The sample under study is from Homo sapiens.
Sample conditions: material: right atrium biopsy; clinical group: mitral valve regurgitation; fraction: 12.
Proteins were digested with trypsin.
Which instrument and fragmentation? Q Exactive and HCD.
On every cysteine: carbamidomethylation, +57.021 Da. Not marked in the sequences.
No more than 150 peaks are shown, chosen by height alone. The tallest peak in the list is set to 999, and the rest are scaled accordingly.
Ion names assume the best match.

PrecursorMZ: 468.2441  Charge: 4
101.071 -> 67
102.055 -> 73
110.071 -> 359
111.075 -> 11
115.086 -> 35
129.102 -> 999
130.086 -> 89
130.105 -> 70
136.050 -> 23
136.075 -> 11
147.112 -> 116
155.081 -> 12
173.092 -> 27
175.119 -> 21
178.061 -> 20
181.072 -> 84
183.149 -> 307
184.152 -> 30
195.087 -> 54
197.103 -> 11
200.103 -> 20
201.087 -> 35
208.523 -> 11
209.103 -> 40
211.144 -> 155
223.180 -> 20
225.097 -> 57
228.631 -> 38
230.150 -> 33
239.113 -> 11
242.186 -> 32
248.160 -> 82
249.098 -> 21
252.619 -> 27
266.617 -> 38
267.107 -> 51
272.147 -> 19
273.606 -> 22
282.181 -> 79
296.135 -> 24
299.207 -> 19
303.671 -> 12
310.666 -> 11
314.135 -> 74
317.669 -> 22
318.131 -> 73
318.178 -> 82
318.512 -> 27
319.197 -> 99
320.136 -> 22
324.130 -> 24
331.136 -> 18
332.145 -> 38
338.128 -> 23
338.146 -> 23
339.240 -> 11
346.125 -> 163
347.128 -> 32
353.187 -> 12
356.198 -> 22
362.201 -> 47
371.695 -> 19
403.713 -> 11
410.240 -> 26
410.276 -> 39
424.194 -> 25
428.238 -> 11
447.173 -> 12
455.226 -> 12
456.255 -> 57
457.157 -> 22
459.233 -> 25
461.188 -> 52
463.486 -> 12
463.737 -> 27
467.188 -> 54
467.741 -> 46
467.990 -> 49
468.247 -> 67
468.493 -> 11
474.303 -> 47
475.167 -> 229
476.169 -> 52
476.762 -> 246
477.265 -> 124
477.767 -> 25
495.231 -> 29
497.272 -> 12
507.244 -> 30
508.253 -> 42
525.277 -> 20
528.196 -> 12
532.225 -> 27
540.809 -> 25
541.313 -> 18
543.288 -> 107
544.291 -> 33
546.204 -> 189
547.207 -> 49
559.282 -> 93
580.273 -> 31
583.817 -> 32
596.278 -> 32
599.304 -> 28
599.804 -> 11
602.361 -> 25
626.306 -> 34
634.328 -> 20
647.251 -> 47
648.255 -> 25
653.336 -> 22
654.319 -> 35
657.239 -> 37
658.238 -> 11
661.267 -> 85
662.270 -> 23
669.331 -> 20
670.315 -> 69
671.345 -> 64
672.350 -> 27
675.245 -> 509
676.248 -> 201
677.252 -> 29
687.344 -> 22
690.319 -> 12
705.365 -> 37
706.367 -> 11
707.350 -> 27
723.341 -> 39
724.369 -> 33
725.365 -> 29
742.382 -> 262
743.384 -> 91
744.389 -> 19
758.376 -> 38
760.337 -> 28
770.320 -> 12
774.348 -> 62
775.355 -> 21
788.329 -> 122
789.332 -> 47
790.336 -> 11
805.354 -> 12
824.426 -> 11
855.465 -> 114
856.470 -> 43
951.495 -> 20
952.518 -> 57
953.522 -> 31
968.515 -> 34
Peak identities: nothing assigned
Candidates: unidentified
Observed mass: 1868.947 Da